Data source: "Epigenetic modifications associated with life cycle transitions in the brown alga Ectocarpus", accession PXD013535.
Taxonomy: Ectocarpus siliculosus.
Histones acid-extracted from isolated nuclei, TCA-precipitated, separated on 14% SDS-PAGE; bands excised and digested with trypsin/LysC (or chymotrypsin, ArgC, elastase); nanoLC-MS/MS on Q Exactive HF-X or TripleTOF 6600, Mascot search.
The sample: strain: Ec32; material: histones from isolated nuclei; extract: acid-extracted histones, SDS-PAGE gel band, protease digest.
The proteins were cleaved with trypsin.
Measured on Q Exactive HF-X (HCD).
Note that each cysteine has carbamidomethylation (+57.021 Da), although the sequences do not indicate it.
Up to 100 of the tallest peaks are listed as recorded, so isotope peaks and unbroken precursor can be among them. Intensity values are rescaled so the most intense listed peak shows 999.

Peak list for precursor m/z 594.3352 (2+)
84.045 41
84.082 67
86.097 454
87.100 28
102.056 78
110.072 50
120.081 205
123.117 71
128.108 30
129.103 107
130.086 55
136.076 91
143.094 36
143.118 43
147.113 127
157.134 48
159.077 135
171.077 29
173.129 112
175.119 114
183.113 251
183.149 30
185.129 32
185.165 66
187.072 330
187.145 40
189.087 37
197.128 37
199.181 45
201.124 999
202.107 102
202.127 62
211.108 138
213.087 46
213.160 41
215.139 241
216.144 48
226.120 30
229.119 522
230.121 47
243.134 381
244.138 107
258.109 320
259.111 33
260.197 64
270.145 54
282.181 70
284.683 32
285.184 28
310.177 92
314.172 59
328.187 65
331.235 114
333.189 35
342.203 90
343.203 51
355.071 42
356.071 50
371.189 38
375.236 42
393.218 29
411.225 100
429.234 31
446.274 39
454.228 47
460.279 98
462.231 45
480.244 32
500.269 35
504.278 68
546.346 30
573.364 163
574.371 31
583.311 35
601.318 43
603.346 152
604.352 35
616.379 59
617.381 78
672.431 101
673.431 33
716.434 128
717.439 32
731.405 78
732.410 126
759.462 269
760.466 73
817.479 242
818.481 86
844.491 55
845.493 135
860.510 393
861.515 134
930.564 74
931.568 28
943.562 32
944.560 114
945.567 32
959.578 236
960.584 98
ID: DAALTLVESIR
Certainty: near certain
Modified residues: none | Elemental formula: C51H90N14O18 | Error: +0.1 ppm | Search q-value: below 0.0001 | Source protein: PUM-HD domain-containing protein (Esi_0165_0044, D8LGB6) | Position in protein: 139-149 | Organism: Ectocarpus siliculosus | Neutral mass: 1186.656 Da | Stretches of unproven order: D1-A2, S9-I10
Matched peaks: immonium E-18 (84.045), immonium L/I (86.097), immonium L/I isotope (87.100), immonium E (102.056), a2 (159.077), y1 (175.119), b2 (187.072), b3 (258.109), b3 isotope (259.111), internal LVE (342.203), b4 (371.189), y3 (375.236), b5-18 (454.228), y4 (504.278), y5 (603.346), y5 isotope (604.352), y6 (716.434), y6 isotope (717.439), y7 (817.479), y7 isotope (818.481), y8 (930.564), y8 isotope (931.568)
Another precursor seems to contribute: EVVTSVLEALK, charge 2, m/z 594.35; its peaks: y1 (147.113), b2 (229.119), y2 (260.197), b3 (328.187), y3 (331.235), b4 (429.234), y4 (460.279), y5 (573.364), y6 (672.431), y7 (759.462), y8 (860.510), y9 (959.578)